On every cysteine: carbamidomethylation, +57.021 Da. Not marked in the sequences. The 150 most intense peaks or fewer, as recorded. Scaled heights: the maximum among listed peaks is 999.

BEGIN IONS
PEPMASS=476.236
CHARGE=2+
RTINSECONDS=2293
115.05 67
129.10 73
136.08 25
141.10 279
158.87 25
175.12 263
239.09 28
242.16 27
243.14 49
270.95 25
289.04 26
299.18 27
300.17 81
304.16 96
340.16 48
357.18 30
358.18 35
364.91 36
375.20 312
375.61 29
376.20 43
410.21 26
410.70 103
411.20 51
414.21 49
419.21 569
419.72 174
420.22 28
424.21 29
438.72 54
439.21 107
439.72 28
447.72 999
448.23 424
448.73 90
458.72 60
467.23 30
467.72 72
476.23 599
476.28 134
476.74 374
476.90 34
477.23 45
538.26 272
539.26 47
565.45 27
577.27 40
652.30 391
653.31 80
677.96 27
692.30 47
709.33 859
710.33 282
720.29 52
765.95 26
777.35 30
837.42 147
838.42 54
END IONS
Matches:
1) K(gg)GNYAER [99%]
Monoisotopic mass: 950.4570 Da; Cleavages seen: 6 of 6; Precursor neutral mass: 950.457 Da
Peak annotations:
709.33  y6
652.30  y5
375.20  y3
710.33  y6+i
538.26  y4
175.12  y1
304.16  y2
300.17  b2
653.31  y5+i
467.72  parent-NH3^2
414.21  b3
539.26  y4+i
692.30  y6-NH3
376.20  y3+i
577.27  b4
358.18  y3-NH3
357.18  y3-H2O
777.35  b6
467.23  parent-H2O^2
136.08  imm(Y)

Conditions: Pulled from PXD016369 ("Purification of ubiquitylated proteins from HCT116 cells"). Source species: Homo sapiens. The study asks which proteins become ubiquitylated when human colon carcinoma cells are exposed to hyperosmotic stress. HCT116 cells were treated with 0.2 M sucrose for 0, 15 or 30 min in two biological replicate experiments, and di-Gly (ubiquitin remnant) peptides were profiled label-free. Recorded for this sample: strain: HCT116; material: cells; health: colon carcinoma; treatment: untreated; dose: 0 M; time: 0 min; extract: di-Gly peptide enrichment of TUBE-captured ubiquitylated proteins. Cleavage enzyme: trypsin. The peptides were measured on Q Exactive.